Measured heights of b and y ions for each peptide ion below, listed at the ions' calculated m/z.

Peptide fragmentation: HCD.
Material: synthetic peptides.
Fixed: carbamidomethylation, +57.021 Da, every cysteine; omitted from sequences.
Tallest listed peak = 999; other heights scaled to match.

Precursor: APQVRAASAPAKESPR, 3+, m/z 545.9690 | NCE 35
169.097,150 [b2] 175.119,50 [y1] 272.172,54 [y2] 276.666,22 [b5(2+)] 297.156,14 [b3] 308.674,150 [y5(2+)]
312.185,67 [b6(2+)] 344.193,65 [y6(2+)] 347.703,53 [b7(2+)] 359.204,253 [y3] 391.219,163 [b8(2+)] 392.719,999 [y7(2+)]
396.224,10 [b4] 426.738,74 [b9(2+)] 428.238,91 [y8(2+)] 471.754,14 [y9(2+)] 475.264,54 [b10(2+)] 488.246,575 [y4]
507.272,8 [y10(2+)] 510.783,8 [b11(2+)] 542.791,12 [y11(2+)] 552.325,36 [b5] 616.341,489 [y5] 620.841,47 [y12(2+)]
623.362,41 [b6] 639.352,48 [b13(2+)] 670.376,140 [y13(2+)] 687.378,506 [y6] 694.399,45 [b7] 734.405,395 [y14(2+)]
781.432,337 [b8] 782.931,222 [y15(2+)] 784.431,539 [y7] 852.469,604 [b9] 855.468,26 [y8] 942.500,34 [y9]
949.521,33 [b10] 1013.537,9 [y10] 1020.559,95 [b11] 1084.575,11 [y11]

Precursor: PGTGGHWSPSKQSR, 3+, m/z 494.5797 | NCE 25
155.081,121 [b2] 175.119,16 [y1] 254.119,46 [b6(2+)] 256.129,44 [b3] 262.151,13 [y2] 347.159,132 [b7(2+)]
351.698,239 [y6(2+)] 390.210,64 [y3] 390.675,269 [b8(2+)] 395.214,103 [y7(2+)] 507.231,197 [b6] 518.305,23 [y4]
556.783,71 [y9(2+)] 585.294,60 [y10(2+)] 605.337,46 [y5] 610.794,54 [b12(2+)] 613.805,267 [y11(2+)] 664.329,482 [y12(2+)]
692.839,999 [y13(2+)] 702.389,482 [y6] 780.342,66 [b8] 789.421,205 [y7] 975.501,51 [y8]

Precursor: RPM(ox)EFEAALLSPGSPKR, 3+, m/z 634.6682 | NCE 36
175.119,325 [y1] 321.190,426 [y6(2+)] 364.706,135 [y7(2+)] 400.267,102 [y3] 403.679,57 [b6(2+)] 439.197,184 [b7(2+)]
474.716,177 [b8(2+)] 487.299,83 [y4] 530.239,55 [b4] 531.258,50 [b9(2+)] 544.320,288 [y5] 641.373,999 [y6]
677.308,50 [b5] 728.405,741 [y7] 806.350,194 [b6] 841.489,348 [y8] 877.387,310 [b7] 948.424,711 [b8]
954.573,37 [y9] 1025.610,22 [y10] 1061.508,417 [b9] 1174.593,39 [b10] 1261.625,29 [b11]

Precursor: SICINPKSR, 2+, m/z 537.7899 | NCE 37
175.119,227 [y1] 201.123,178 [b2] 262.151,90 [y2] 301.174,48 [y5(2+)] 357.716,21 [y6(2+)] 361.154,263 [b3]
390.246,23 [y3] 437.732,295 [y7(2+)] 474.238,20 [b4] 487.299,573 [y4] 494.274,34 [y8(2+)] 601.342,659 [y5]
714.426,484 [y6] 874.456,999 [y7]

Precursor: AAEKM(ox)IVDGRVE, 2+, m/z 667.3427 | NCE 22
143.081,55 [b2] 148.060,177 [y1] 247.129,68 [y2] 272.124,118 [b3] 400.219,226 [b4] 403.230,51 [y3]
460.251,989 [y4] 531.784,500 [y9(2+)] 544.282,173 [b10(2+)] 547.254,126 [b5] 575.278,999 [y5] 593.816,587 [b11(2+)]
596.306,430 [y10(2+)] 631.824,82 [y11(2+)] 660.339,518 [b6] 674.347,576 [y6] 759.407,561 [b7] 787.431,264 [y7]
874.434,708 [b8] 934.466,406 [y8]

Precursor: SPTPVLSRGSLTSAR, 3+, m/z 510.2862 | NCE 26
175.119,7 [y1] 185.092,89 [b2] 286.140,54 [b3] 333.188,4 [y3] 424.241,4 [y8(2+)] 434.236,7 [y4]
467.757,38 [y9(2+)] 482.261,4 [b5] 524.299,95 [y10(2+)] 547.320,3 [y5] 573.833,108 [y11(2+)] 622.359,999 [y12(2+)]
634.352,1 [y6] 642.351,1 [b13(2+)] 672.883,299 [y13(2+)] 677.870,11 [b14(2+)] 691.373,5 [y7] 721.410,24 [y14(2+)]

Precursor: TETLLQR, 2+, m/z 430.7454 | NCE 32
175.119,262 [y1] 231.098,283 [b2] 303.178,119 [y2] 332.145,52 [b3] 416.262,309 [y3] 529.346,199 [y4]
630.393,999 [y5] 759.436,147 [y6]